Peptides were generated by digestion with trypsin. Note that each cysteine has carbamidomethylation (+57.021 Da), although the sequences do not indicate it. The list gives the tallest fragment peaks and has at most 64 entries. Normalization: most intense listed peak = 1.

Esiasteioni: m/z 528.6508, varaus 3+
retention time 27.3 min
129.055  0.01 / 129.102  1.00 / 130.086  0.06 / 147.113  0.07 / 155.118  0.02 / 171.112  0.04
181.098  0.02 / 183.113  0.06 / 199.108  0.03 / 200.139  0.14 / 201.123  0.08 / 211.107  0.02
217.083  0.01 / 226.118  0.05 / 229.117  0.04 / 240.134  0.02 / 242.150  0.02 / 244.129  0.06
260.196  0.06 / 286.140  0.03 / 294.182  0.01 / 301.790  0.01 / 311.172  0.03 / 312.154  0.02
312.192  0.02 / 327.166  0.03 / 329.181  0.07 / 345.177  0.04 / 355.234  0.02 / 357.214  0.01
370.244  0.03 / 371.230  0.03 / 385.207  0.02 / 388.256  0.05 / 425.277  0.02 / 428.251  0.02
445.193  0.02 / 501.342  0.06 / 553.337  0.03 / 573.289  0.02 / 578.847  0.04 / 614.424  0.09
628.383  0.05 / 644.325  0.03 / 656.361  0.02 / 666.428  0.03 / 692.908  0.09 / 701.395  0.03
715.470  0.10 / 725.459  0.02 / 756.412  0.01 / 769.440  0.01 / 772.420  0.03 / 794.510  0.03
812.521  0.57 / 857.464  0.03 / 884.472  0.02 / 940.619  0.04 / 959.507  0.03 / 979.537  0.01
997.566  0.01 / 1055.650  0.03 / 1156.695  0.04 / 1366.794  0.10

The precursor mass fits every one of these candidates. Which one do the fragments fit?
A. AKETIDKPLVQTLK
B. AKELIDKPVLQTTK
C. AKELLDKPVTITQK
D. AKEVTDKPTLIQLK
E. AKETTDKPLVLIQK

Selected: D, AKEVTDKPTLIQLK.

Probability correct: 0.99
Assignments: 129.102: y1-H2O | 812.521: y7 | 200.139: b2 | 715.470: y6 | 1366.794: y12-H2O | 692.908: y12 2+ | 614.424: y5 | 201.123: VT internal | 147.113: y1 | 329.181: b3 | 260.196: y2 | 130.086: y1-NH3 | 501.342: y4 | 183.113: b2-NH3 | 244.129: DK internal | 388.256: y3 | 628.383: y11 2+ | 229.117: EV internal | 1156.695: y10 | 940.619: y8 | 345.177: TDK internal | 171.112: PT-CO internal | 578.847: y10 2+ | 794.510: y7-H2O | 644.325: b6 | 1055.650: y9 | 553.337: PTLIQ internal | 327.166: TDK-H2O internal | 772.420: b7 | 370.244: y3-H2O | 371.230: y3-NH3 | 311.172: b3-H2O | 199.108: PT internal | 242.150: IQ internal | 428.251: b4 | 445.193: EVTD internal | 312.192: PTL internal | 425.277: PTLI internal | 181.098: PT-H2O internal | 312.154: b3-NH3 | 355.234: LIQ internal | 211.107: EV-H2O internal | 294.182: PTL-H2O internal | 217.083: TD internal | 357.214: KEV internal